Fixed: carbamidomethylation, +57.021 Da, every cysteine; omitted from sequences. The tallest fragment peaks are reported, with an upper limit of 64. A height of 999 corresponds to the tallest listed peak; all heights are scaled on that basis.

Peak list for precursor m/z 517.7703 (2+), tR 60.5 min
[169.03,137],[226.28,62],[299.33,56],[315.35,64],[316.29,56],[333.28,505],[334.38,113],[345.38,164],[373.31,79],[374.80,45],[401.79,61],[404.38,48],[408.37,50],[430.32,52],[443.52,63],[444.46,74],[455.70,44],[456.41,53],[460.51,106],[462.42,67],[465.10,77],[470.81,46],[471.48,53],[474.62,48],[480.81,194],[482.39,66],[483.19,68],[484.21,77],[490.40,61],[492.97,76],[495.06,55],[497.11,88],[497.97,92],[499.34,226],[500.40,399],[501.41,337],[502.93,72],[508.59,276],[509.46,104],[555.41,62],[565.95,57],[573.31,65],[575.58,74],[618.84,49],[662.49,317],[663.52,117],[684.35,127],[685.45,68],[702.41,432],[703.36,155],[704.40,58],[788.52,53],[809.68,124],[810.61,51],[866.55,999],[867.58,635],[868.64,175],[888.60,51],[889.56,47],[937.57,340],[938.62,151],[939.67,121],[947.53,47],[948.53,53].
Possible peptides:
#1 PAGFSLEWK: 99%
PTMs: none
Chemical formula: C50H71N11O13
Theoretical neutral mass: 1033.5233 Da
Precursor mass error: +2.7 ppm
Matched intensity: 52%
Protein match: Sacsin (Sacs, Q9JLC8)
Residues: 2224-2232
Protein's organism: Mus musculus
Precursor neutral mass: 1033.526 Da
Stretches of unproven order: S5-L6
Annotation: 333.28 y2; 462.42 y3; 662.49 y5; 809.68 y6; 866.55 y7; 937.57 y8; 226.28 b3; 373.31 b4; 573.31 b6; 702.41 b7; 888.60 b8; 315.35 y2-H2O; 460.51 y8-H2O^2; 555.41 b6-H2O; 684.35 b7-H2O; 663.52 y5 isotope; 685.45 b7-H2O isotope; 703.36 b7 isotope; 810.61 y6 isotope; 867.58 y7 isotope; 938.62 y8 isotope

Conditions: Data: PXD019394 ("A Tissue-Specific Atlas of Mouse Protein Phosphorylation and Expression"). Sample: Mus musculus. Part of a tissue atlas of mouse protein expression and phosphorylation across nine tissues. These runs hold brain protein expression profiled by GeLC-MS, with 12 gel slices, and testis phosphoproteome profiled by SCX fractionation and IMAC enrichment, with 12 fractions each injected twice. Sample details: run type: fraction series; material: brain; extract: whole proteome, in-gel tryptic digest; fraction: 1. Enzyme: trypsin. These are CID spectra acquired on LTQ Orbitrap. Expect fragment mass errors of up to 0.5 m/z.